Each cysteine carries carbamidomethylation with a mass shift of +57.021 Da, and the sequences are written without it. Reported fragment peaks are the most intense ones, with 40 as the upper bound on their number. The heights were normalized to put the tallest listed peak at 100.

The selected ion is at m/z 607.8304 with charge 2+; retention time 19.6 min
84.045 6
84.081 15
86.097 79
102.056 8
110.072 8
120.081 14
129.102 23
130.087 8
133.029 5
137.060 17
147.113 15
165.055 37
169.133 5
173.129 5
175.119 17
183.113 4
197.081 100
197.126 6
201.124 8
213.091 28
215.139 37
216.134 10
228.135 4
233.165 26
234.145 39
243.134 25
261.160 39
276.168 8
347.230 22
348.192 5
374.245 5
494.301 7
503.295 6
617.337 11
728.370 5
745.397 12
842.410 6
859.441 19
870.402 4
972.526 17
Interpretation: LELNQNNLTR
Reliability: firm
Elemental formula: C50H87N17O18 | Monoisotopic mass: 1213.6415 Da | Mass error: +3.9 ppm | Matched intensity: 36% | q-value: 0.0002 | Protein: Adenylate cyclase (CYR1, P08678) | Position in protein: 1069-1078 | Species: Saccharomyces cerevisiae | Observed mass: 1213.646 Da | Order not shown by the fragments: L1-E2, N7-L8
Peak identities:
y1 175.119
y2 276.168
y4 503.295
y5 617.337
y6 745.397
y7 859.441
y8 972.526
b2 243.134
y6-NH3 728.370
y7-NH3 842.410
a2 215.139
Imm-E-H2O 84.045
Imm-L/I 86.097
Imm-E 102.056

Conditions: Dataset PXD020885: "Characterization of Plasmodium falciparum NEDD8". Derived from Saccharomyces cerevisiae. Conditions of this sample: strain: BY4741; material: anti-HA immunoprecipitate of cell lysate; genotype: rub1 deletion expressing HA-tagged P. falciparum NEDD8; treatment: anti-HA immunoprecipitation; medium: YPD; extract: in-gel tryptic digest. The protein sample was treated with trypsin for digestion. Mass spectrometer Q Exactive HF, fragmentation HCD.